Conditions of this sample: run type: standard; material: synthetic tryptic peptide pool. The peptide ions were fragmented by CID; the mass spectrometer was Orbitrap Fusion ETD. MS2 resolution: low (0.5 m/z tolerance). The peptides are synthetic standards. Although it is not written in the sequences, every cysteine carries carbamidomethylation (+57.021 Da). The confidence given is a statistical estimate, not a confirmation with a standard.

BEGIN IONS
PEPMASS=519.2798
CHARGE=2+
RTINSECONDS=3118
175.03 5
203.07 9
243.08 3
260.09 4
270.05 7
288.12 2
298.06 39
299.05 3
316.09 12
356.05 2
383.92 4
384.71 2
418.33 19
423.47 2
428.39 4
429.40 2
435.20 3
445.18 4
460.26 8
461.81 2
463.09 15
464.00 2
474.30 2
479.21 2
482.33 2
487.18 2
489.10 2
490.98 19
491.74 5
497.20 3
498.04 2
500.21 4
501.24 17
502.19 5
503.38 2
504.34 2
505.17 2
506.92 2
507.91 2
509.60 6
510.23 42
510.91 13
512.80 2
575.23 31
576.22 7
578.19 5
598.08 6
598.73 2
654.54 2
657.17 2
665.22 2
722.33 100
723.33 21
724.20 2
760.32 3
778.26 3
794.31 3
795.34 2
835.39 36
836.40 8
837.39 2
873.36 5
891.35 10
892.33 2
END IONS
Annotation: 243.08 (y2-NH3); 260.09 (y2); 298.06 (b3-H2O); 316.09 (b3); 435.20 (a4); 445.18 (b4-H2O); 460.26 (y4); 463.09 (b4); 464.00 (b4 isotope); 510.23 (prec-H2O^2); 575.23 (y5); 576.22 (y5 isotope); 578.19 (b5); 665.22 (b6); 722.33 (y6); 723.33 (y6 isotope); 760.32 (b7-H2O); 778.26 (b7); 873.36 (b8-H2O); 891.35 (b8); 892.33 (b8 isotope)
Leading candidate: SLDFDSLLK
Match probability: 55%
Could also be: SDLFDSLLK 45%
Two adjacent residues could be the other way round.
Precursor neutral mass: 1036.545 Da